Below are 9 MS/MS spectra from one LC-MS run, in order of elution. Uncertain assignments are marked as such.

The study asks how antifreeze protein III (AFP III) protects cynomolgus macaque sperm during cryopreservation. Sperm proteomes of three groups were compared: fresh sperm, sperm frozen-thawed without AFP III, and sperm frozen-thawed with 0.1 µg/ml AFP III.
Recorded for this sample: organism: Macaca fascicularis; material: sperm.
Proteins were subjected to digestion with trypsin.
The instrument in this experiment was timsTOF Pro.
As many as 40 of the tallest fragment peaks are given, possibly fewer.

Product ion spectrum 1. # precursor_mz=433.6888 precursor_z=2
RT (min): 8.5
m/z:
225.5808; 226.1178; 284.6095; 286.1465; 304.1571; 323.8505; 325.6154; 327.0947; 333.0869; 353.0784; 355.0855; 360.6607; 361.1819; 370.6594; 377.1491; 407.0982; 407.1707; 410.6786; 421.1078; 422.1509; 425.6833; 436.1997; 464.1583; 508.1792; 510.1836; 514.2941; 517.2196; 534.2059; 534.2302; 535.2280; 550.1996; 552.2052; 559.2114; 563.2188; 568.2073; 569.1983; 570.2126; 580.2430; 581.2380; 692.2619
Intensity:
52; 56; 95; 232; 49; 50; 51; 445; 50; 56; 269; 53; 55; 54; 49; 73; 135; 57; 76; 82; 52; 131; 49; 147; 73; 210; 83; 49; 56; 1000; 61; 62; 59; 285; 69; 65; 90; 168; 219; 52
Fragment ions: no assignments
Best candidate: none found
Measured neutral mass: 865.363 Da

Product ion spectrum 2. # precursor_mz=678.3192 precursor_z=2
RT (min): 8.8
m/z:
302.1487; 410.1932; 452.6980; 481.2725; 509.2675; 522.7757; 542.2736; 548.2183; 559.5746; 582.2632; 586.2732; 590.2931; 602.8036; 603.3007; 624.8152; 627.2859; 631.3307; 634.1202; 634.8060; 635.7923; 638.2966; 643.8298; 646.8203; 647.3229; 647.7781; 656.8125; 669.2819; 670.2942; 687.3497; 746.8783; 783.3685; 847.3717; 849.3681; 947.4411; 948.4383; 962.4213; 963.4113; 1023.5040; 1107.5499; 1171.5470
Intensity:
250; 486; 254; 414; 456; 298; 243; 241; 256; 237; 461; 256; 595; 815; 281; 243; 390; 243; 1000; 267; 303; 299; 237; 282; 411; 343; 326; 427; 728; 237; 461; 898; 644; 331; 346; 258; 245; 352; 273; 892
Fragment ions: y12^2 634.8060; y8 847.3717; y11 1171.5470; y12-64^2 isotope 603.3007; y7 687.3497; y12-64^2 602.8036; b4 410.1932; y11^2 586.2732; b5 509.2675; a5 481.2725; y11-64 1107.5499; y6 590.2931; PPQVC(cam) internal 582.2632
Best candidate: SPPQVC(cam)PGPAM(ox)AK [0.90]
Measured neutral mass: 1354.624 Da | Order not shown by the fragments: P3-Q4, G8-K13

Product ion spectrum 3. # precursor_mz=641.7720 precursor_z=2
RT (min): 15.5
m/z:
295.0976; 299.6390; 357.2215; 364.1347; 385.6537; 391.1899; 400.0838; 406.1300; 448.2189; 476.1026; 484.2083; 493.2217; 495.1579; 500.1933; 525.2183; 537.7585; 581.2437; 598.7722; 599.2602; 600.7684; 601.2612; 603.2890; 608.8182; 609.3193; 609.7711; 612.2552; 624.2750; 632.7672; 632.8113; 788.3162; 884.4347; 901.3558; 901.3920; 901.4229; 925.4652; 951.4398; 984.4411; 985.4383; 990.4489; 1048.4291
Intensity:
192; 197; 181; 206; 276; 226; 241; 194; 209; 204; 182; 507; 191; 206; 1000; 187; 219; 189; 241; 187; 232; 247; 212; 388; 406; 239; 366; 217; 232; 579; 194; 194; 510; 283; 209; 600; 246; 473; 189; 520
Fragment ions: y6 788.3162; y8 1048.4291; b5 624.2750; y7 901.4229; y6-18^2 385.6537; y8-64 984.4411; precursor-18^2 632.7672; b3-18 364.1347
Best candidate: SFM(ox)LEEHMDK [0.90]
Measured neutral mass: 1281.529 Da | Order not shown by the fragments: S1-F2, E6-K10

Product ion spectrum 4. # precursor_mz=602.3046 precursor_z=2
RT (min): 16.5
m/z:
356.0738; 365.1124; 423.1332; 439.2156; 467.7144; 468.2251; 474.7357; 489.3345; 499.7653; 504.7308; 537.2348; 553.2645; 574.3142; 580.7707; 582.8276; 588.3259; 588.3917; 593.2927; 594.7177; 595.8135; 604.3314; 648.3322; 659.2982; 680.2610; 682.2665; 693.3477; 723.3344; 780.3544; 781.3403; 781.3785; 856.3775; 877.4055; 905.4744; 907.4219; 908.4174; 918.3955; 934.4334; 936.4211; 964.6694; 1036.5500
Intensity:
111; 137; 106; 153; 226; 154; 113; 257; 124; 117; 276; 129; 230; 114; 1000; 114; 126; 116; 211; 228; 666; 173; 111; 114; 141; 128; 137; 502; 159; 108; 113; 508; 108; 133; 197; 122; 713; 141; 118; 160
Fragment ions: y9 934.4334; y8 877.4055; y7 780.3544; y4 537.2348; y9^2 467.7144; y6 723.3344; precursor-18^2 593.2927
Best candidate: VGIGPGSVC(cam)TTR [0.90]
Measured neutral mass: 1202.595 Da | Order not shown by the fragments: V1-I3, S7-V8, C9-R12

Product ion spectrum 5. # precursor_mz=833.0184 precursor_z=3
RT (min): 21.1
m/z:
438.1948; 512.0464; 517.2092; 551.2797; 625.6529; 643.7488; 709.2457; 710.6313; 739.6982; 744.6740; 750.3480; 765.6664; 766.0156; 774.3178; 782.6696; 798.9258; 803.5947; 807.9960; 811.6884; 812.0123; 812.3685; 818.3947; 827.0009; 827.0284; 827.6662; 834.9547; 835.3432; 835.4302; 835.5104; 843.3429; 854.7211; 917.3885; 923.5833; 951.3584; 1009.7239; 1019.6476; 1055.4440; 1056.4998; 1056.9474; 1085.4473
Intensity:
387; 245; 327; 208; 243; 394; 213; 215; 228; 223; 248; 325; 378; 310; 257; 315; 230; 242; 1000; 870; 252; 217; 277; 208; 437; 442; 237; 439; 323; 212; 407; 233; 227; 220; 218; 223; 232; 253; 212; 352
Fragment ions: precursor-64^3 811.6884; y4 438.1948; b7 774.3178; y15-18^2 917.3885; y17^2 1055.4440; y5 551.2797; precursor-18^3 827.0284
Best candidate: SDKGEEQC(cam)QDHQELDFISGM(ox)K [0.60]; else none of these [0.40]
Measured neutral mass: 2496.033 Da

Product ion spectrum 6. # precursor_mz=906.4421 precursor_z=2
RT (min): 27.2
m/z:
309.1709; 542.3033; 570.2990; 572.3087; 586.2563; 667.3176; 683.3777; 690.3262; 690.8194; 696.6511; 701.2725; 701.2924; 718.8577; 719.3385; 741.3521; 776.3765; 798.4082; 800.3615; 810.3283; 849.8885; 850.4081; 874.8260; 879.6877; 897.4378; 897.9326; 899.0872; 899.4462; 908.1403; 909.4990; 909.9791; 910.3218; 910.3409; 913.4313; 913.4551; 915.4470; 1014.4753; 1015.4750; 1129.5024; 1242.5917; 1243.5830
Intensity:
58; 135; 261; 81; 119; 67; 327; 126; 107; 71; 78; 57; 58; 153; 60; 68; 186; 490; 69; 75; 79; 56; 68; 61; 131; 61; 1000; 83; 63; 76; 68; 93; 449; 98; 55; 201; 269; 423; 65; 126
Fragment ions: y8 899.4462; y14^2 800.3615; b8 913.4313; y10 1129.5024; b6 683.3777; b5 570.2990; y9 1014.4753; b7 798.4082; a5 542.3033; precursor-17^2 897.9326; y12^2 690.3262; y11 1242.5917; precursor-18^2 897.4378
Best candidate: IVYGHLDDPAGQEIER [0.90]
Measured neutral mass: 1810.870 Da | Order not shown by the fragments: I1-V2, Y3-G4, P9-R16

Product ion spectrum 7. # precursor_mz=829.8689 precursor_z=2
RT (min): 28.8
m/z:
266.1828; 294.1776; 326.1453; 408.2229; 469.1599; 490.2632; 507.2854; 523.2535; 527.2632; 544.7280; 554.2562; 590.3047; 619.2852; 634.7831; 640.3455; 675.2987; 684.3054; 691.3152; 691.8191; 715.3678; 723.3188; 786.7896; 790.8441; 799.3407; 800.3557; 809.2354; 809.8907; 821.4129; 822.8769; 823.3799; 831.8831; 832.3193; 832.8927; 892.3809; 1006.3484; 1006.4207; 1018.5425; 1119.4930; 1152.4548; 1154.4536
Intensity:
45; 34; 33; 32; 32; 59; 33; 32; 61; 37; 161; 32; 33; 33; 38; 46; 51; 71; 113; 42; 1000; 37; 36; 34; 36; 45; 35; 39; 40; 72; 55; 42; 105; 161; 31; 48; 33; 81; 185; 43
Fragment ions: y12^2 723.3188; y9 1152.4548; y4 554.2562; y12-64^2 isotope 691.8191; y12-64^2 691.3152; b5-17 490.2632; PPV internal 294.1776; b5 507.2854; b4 408.2229
Best candidate: VNPPVPC(cam)PEDPYM(ox)K [0.90]
Measured neutral mass: 1657.723 Da | Order not shown by the fragments: V1-N2, P6-D10, P11-K14

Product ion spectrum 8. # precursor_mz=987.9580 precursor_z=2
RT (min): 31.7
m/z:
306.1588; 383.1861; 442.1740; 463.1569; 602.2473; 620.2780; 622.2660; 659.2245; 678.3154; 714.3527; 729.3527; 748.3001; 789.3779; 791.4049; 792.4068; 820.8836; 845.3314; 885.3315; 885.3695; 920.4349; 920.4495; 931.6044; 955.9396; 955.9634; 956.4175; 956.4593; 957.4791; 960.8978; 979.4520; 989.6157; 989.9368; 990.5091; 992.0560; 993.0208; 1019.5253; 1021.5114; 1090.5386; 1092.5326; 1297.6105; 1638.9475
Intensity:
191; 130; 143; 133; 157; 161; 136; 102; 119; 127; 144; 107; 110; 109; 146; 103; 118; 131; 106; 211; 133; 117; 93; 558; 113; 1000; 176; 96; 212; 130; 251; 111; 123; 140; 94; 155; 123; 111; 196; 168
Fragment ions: precursor-64^2 isotope 956.4593; precursor-64^2 955.9634; precursor-17^2 979.4520; b12 1297.6105; y2 306.1588; y8 920.4495; b4-18 383.1861; y13^2 714.3527; y10 1090.5386; y6 678.3154; b9 956.4175; y7 791.4049; b8 885.3695; y9 1019.5253
Best candidate: IASEM(ox)AHEAVELTAAEMR [0.90]
Measured neutral mass: 1973.901 Da | Order not shown by the fragments: I1-M5, A6-E8, T13-E16, M17-R18

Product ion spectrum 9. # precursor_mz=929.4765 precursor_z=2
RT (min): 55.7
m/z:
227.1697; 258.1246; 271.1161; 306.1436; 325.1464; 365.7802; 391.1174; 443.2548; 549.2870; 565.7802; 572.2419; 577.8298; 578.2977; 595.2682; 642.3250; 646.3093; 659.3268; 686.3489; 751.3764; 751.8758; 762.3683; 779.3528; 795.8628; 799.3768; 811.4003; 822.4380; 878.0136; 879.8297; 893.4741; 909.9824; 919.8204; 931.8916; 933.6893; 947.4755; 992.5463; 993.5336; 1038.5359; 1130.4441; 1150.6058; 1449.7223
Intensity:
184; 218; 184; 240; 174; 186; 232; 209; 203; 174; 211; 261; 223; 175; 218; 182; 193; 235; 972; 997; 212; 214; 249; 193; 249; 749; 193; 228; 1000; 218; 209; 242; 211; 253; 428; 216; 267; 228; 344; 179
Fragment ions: y9 893.4741; y8 822.4380; y10 992.5463; y12 1150.6058; b10-18 947.4755; b3 306.1436; b6 595.2682
Best candidate: AYATTSIASVAGLTAAAYR [0.90]
Measured neutral mass: 1856.938 Da | Order not shown by the fragments: A1-A3, T4-S6, A8-S9, G12-R19